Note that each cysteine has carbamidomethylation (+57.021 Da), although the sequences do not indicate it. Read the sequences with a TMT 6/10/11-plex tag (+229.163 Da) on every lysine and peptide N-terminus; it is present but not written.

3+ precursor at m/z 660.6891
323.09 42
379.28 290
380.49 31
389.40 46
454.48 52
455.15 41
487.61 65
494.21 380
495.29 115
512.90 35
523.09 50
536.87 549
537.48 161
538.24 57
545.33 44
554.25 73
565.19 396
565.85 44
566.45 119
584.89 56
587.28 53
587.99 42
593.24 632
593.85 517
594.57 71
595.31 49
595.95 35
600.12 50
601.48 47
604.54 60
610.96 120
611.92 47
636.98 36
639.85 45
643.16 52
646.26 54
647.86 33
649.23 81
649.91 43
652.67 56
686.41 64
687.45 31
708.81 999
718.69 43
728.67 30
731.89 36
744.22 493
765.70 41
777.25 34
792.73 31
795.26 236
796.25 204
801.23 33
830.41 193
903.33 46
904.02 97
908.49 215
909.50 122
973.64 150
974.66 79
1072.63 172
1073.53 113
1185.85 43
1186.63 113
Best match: LLMVDGDVLMVADGFR
Estimated probability: 0.99
Mods: only the fixed ones; Formula: C85[13C]4H147N20[15N]O25S2; Theoretical neutral mass: 1979.0423 Da; Mass error: +1.6 ppm; Share of listed intensity explained: 61%; Bond coverage: 7 of 15; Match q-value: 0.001; Source protein: Auxin transport protein BIG (PAPYR_8637, A0ABQ8UET3); Protein's organism: Paratrimastix pyriformis; Observed mass: 1979.045 Da; Order not shown by the fragments: L1-V4, D5-D7, M10-V11, G14-R16
What each peak is: y3 at 379.28; y4 at 494.21; y4 13C at 495.29; b8++ at 536.87; y5 at 565.19; b9++ at 593.24; y12++ at 647.86; b10-H2O++ at 649.91; b4 at 686.41; b4 13C at 687.45; b11++ at 708.81; b12++ at 744.22; y7 at 795.26; y8 at 908.49; y8 13C at 909.50; b7 at 973.64; b7 13C at 974.66; b8 at 1072.63; b8 13C at 1073.53

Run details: Sample from Paratrimastix pyriformis. Experimental condition: material: cells; tmt channels: differential centrifugation subcellular fractions (LOPIT). Protease: trypsin. Fragmentation was carried out by CID, with Orbitrap Fusion as the instrument. The fragment scans are low resolution (about ±0.5 m/z).